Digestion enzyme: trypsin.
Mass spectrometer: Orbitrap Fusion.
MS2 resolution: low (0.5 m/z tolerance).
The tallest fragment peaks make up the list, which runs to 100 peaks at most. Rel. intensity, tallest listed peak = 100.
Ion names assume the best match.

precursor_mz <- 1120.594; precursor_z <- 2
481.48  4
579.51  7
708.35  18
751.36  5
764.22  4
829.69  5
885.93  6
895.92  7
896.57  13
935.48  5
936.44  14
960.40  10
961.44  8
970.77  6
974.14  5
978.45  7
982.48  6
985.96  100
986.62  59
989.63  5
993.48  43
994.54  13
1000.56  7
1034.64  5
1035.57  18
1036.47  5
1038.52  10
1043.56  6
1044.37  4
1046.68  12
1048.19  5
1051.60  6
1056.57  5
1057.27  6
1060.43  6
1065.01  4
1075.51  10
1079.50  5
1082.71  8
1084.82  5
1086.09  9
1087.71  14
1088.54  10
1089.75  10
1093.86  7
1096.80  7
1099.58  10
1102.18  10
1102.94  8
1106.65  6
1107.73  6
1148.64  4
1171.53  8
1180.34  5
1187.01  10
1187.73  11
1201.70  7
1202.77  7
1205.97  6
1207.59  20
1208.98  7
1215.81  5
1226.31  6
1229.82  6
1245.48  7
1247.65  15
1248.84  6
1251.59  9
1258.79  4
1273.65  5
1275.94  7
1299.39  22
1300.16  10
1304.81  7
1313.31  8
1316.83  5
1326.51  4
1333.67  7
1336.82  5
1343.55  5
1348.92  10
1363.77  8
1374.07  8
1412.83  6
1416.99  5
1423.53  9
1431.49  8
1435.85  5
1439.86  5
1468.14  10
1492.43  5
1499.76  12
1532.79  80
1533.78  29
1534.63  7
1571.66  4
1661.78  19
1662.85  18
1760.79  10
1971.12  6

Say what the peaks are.
936.44,y8
993.48,y9 +G
1207.59,y11 +TL
1532.79,y14 +PEV
1661.78,y15 +E
1760.79,y16 +V
1971.12,y18 +PI
985.96,y18 2+
1035.57,y19 2+ +V
579.51,b6
708.35,b7 +E
1247.65,b12
1304.81,b13 +G
1229.82,b12-H2O
994.54,y9 isotope
1248.84,b12 isotope
1533.78,y14 isotope
1662.85,y15 isotope

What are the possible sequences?
GLVPIVEPEVTLGPGDYSIER (confidence 0.99)